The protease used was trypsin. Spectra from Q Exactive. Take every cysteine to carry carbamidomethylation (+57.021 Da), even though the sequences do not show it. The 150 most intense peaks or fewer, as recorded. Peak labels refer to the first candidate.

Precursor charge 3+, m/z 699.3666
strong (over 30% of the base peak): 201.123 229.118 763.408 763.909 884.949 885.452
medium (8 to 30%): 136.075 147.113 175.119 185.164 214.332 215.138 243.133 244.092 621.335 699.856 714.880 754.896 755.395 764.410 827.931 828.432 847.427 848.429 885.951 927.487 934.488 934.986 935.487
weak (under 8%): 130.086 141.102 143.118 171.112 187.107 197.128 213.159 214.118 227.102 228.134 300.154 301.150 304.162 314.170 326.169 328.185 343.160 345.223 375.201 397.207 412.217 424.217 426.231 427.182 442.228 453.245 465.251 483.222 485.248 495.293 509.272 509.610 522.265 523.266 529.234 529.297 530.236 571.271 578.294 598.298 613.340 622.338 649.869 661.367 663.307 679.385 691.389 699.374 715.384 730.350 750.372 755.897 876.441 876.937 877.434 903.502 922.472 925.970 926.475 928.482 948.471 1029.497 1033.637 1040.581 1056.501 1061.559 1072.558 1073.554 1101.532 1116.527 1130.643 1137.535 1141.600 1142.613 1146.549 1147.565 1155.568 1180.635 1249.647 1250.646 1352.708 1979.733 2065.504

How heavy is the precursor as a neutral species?
First m/z − 1.00728, then × 3: 2095.078 Da.

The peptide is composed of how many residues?
It contains 18 residues.

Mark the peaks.
y1 = 175.119, y2 = 304.162, y3 = 375.201, y4 = 522.265, y5 = 621.335, y6 = 750.372, y7 = 847.427, y7^2+ = 424.217, y8 = 948.471, y9 = 1061.559, y12^2+ = 714.880, y13^2+ = 763.408, y14^2+ = 827.931, y15^2+ = 884.949, y16^2+ = 934.488, b2 = 229.118, b3 = 328.185, b4 = 442.228, b5 = 571.271, b11 = 1249.647, y13-NH3^2+ = 754.896, y15-NH3^2+ = 876.441, y16-NH3^2+ = 925.970, a2 = 201.123, LV-CO internal = 185.164, LT-H2O internal = 197.128, LV internal = 213.159, VN internal = 214.118, LT internal = 215.138, EP internal = 227.102, NE internal = 244.092, PEV internal = 326.169, VNE internal = 343.160, PPNRLT internal = 679.385, y4 iso1 = 523.266, y5 iso1 = 622.338, y12^2+ iso1 = 715.384, y13-NH3^2+ iso1 = 755.395, y13-NH3^2+ iso2 = 755.897, y13^2+ iso1 = 763.909, y13^2+ iso2 = 764.410, y14^2+ iso1 = 828.432, y7 iso1 = 848.429, y15-NH3^2+ iso1 = 876.937, y15-NH3^2+ iso2 = 877.434, y15^2+ iso1 = 885.452, y15^2+ iso2 = 885.951, y16-NH3^2+ iso1 = 926.475, y16^2+ iso1 = 934.986, y16^2+ iso2 = 935.487, b11 iso1 = 1250.646

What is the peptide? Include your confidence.
DLVNEPPNRLTPEVFAER (prob. 99%)

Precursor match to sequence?
Calculation gives m/z 699.3639, hence an error of +3.9 ppm.

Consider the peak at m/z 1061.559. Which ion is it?
m/z 1061.559 represents y9, namely the last 9 residues (LTPEVFAER), charge 1+.